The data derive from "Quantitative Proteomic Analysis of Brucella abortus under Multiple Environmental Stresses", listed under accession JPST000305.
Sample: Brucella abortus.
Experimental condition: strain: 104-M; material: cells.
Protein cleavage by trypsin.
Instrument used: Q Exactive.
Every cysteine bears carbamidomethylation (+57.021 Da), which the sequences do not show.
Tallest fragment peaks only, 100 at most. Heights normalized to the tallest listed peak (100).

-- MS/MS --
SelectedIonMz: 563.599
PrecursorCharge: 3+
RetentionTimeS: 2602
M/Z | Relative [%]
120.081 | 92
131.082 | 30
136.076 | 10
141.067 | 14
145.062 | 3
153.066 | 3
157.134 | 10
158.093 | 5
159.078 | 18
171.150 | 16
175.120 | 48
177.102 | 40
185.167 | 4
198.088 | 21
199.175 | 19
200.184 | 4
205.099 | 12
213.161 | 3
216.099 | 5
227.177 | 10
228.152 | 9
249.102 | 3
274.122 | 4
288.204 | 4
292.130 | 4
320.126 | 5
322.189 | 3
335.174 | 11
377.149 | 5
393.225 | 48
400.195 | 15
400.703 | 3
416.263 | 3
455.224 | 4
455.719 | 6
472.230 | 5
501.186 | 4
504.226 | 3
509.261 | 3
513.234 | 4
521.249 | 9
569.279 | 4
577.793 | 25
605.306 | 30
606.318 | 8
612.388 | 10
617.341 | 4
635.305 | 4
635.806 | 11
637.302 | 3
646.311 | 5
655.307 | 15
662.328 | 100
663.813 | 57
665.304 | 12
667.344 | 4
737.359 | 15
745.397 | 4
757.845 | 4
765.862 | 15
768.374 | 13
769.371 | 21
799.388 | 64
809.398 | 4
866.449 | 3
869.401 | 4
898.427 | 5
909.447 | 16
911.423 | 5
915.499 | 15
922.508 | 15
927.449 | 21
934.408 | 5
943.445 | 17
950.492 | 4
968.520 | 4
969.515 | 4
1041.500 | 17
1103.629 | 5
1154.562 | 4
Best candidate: ASGFGDLNQHGPDAFR
Estimated probability: 99%
Calculated monoisotopic mass: 1687.7703 Da; Share of listed intensity explained: 71%; Protein's organism: Brucella abortus
Peak annotations: 175.120 [y1]; 322.189 [y2]; 393.225 [y3]; 605.306 [y5]; 662.328 [y6]; 799.388 [y7]; 400.195 [y7++]; 927.449 [y8]; 1041.500 [y9]; 521.249 [y9++]; 1154.562 [y10]; 577.793 [y10++]; 635.305 [y11++]; 663.813 [y12++]; 737.359 [y13++]; 765.862 [y14++]; 159.078 [b2]; 216.099 [b3]; 757.845 [b15++]; 158.093 [y1-NH3]; 909.447 [y8-H2O]; 455.224 [y8-H2O++]; 455.719 [y8-NH3++]; 569.279 [y10-NH3++]; 655.307 [y12-NH3++]; 141.067 [b2-H2O]; 198.088 [b3-H2O]; 131.082 [a2]; 145.062 [internal SG]; 177.102 [internal GF-CO]; 205.099 [internal GF]; 274.122 [internal SGF-H2O]; 292.130 [internal SGF]; 320.126 [internal FGD]; 377.149 [internal GFGD]; 120.081 [imm(F)]